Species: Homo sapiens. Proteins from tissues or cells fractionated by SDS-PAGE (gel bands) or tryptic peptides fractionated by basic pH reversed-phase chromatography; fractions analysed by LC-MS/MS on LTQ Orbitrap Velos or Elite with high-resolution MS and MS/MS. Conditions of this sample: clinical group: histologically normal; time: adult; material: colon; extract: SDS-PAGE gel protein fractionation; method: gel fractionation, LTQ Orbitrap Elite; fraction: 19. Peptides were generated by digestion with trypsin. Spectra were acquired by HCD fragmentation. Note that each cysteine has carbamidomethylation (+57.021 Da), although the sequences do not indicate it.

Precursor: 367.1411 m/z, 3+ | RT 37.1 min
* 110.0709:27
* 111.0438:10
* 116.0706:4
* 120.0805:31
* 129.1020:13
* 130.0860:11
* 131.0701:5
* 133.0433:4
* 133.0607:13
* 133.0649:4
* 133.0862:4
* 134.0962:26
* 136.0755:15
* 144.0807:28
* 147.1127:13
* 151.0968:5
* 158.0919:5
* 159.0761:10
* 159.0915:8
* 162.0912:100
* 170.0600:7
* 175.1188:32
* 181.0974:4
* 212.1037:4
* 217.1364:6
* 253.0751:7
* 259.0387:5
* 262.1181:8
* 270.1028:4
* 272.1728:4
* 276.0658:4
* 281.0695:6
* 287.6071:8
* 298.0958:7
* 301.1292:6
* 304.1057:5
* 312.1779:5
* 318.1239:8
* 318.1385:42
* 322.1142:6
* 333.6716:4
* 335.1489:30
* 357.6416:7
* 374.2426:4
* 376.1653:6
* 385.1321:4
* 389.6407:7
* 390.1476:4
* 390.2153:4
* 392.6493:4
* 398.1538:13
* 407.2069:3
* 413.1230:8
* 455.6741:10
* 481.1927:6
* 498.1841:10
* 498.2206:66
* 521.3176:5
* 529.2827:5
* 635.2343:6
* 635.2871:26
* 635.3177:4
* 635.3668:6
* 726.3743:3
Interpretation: [Acetyl]-FDCHYCR
Chance of being right: 99%
Next best: nothing close
Modifications: acetylation on the N-terminus; Monoisotopic mass: 1098.4011 Da; Precursor error: +0.3 ppm; Matched intensity: 45%; Protein's organism: Homo sapiens
Peak labels: {"110.0709": "immonium H", "120.0805": "immonium F", "133.0433": "immonium C(cam)", "136.0755": "immonium Y", "158.0919": "y1-NH3", "162.0912": "a1", "175.1188": "y1", "270.1028": "internal-CH-CO", "276.0658": "internal-DC", "298.0958": "internal-CH", "301.1292": "internal-HY", "318.1239": "y2-NH3", "318.1385": "y4^2", "335.1489": "y2", "389.6407": "y5-NH3^2", "398.1538": "y5^2", "413.1230": "internal-DCH"}